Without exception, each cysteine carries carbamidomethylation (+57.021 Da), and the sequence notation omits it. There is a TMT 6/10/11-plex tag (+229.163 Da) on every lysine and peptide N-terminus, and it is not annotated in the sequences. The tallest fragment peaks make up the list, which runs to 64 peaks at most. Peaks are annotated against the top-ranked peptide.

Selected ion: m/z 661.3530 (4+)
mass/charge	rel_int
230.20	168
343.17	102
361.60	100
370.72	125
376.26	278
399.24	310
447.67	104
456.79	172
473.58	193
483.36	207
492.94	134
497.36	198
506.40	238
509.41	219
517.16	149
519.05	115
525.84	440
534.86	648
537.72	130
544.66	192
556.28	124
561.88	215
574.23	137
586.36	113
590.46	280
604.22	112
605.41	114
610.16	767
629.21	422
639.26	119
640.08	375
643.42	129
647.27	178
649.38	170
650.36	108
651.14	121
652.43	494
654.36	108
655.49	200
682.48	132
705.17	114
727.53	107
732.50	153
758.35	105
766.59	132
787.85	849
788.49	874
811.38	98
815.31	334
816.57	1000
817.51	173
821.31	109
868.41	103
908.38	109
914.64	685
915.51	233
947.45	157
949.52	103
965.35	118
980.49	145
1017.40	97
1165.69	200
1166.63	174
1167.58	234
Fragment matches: y11²⁺ 561.88, y12²⁺ 590.46, y13²⁺ 640.08, y17²⁺ 787.85, y17³⁺ 525.84, y18²⁺ 816.57, y20²⁺ 914.64, y21³⁺ 629.21, b3 517.16, b4 574.23, b6 758.35, b7 815.31, b10²⁺ 534.86, b11 1165.69, b13²⁺ 647.27, b15²⁺ 732.50, b4-H2O 556.28, b11 isotope 1166.63
Top candidate: GETGPSGPVGPAGAVGPRGPSGPQ(deam)GIR - speculative; GETGPSGPVGPAGAVGPR(cit)GPSGPQGIR - speculative
Too few site-determining ions to place the modification firmly.
Observed mass: 2641.383 Da

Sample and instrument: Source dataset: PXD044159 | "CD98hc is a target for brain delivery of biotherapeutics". The sample is from Homo sapiens. Enzyme: trypsin. Spectra were recorded on Orbitrap Fusion using CID fragmentation. Fragment masses are of low resolution, good to about 0.5 m/z.